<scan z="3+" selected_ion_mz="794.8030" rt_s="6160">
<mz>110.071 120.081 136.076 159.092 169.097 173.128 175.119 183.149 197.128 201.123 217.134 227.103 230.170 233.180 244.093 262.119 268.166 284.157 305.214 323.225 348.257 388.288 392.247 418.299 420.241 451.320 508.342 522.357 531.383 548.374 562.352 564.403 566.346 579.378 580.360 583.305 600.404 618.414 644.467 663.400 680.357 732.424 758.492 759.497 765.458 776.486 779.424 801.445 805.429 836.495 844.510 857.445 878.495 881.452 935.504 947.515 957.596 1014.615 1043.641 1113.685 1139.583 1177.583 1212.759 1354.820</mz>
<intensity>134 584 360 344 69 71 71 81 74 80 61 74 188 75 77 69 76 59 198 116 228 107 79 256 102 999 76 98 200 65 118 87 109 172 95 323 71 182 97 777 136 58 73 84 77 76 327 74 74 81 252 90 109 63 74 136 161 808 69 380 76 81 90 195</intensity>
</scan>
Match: (tmtpro)-LISPELGVVFFNVPDK(tmtpro) (0.99)
Modifications: a TMTpro tag on the N-terminus and a TMTpro tag on K16; Chemical formula: C101[13C]14H182N20[15N]4O29; Monoisotopic mass: 2381.3856 Da; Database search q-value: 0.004; Cleavage: one end was not made by the enzyme; Residues whose order the peaks leave open: P4-E5, F10-V13
Peak assignments:
451.320: y(1)
566.346: y(2)
663.400: y(3)
418.299: b(1)
531.383: b(2)
618.414: b(3)
844.510: b(5)
957.596: b(6)
1014.615: b(7)
1113.685: b(8)
1212.759: b(9)
600.404: b(3)-H2O
173.128: internal IS-CO
197.128: internal VP
201.123: internal IS
227.103: internal PE
262.119: internal FN
120.081: F immonium
305.214: whole tag

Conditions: Sample species: Rattus norvegicus. Sample details: material: hippocampus; time: young adult (8 weeks old at start); tmt mix: ethanol gavage and water gavage rats; fraction: 17. Protease: trypsin. The instrument was Q Exactive HF.